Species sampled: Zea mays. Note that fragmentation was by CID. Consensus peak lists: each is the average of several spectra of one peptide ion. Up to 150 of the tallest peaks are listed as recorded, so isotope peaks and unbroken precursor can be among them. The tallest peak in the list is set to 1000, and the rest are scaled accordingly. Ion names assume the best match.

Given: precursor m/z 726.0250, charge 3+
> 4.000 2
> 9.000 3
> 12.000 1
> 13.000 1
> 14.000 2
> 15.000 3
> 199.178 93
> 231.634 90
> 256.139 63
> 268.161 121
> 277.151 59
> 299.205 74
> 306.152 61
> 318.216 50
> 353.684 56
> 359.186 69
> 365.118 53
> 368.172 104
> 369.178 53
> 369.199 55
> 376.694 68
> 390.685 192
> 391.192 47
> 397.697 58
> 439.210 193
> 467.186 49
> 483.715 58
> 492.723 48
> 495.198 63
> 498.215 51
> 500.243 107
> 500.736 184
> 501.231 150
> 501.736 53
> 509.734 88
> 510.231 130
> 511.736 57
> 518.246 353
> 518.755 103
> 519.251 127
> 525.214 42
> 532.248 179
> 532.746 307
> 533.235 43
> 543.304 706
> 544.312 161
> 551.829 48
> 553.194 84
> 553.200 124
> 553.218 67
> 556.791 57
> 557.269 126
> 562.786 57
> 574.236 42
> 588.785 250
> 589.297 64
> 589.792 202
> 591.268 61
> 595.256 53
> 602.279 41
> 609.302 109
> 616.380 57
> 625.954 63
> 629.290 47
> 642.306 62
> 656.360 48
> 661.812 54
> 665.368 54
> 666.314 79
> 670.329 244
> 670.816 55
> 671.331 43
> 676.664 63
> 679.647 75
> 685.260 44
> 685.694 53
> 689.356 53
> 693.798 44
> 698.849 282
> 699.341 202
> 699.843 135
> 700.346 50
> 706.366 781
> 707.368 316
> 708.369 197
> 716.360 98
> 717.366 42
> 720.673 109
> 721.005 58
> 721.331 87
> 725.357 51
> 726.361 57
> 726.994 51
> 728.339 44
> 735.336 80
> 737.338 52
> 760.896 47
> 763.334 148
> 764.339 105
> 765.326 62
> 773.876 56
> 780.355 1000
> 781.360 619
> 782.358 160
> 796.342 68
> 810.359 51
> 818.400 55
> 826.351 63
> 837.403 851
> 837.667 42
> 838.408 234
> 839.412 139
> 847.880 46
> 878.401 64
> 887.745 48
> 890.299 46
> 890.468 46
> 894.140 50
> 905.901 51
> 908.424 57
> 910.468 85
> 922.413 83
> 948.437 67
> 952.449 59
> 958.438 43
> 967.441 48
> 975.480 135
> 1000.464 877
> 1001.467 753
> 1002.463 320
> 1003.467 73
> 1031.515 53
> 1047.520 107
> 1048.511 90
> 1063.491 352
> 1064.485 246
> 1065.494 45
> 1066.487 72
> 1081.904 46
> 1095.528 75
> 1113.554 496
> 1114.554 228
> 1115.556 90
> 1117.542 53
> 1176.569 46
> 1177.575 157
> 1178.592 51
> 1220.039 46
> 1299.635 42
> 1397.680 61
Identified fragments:
b8 780.355
y8 1000.464
y7 837.403
y6 706.366
y8 iso1 1001.467
y5 543.304
b8 iso1 781.360
y9 1113.554
b10 1063.491
y8 iso2 1002.463
y6 iso1 707.368
y11^2+ 698.849
b10 iso1 1064.485
y7 iso1 838.408
y9 iso1 1114.554
y11^2+ iso1 699.341
y6 iso2 708.369
y8^2+ 500.736
y5 iso1 544.312
b8 iso2 782.358
y8^2+ iso1 501.231
b8-NH3 763.334
y7 iso2 839.412
y11^2+ iso2 699.843
y9^2+ 557.269
b3 268.161
b6 609.302
b8-NH3 iso1 764.339
b8-CH4SO 716.360
y9 iso2 1115.556
b7 666.314
y9-H2O 1095.528
y3-H2O 299.205
y8 iso3 1003.467
IY internal 277.151
y6^2+ 353.684
y6-NH3 689.356
y8^2+ iso2 501.736
y11^2+ iso3 700.346
b11 1176.569
b10 iso2 1065.494
b8-CH4SO iso1 717.366
y10 1299.635
Best hit: PIGPPM[Oxidation]GNPWIYMYPEGLK (99%)
Mods: oxidation on M6 | Theoretical neutral mass: 2175.0533 Da | Matched intensity: 58% | Protein: 4-hydroxy-7-methoxy-3-oxo-3,4-dihydro-2H-1,4-benzoxazin-2-yl glucoside beta-D-glucosidase 1, chloroplastic (GLU1, P49235) | Residues: 423-441 | Order not fixed by the main ion series: P1-G3, P4-M6, P15-K19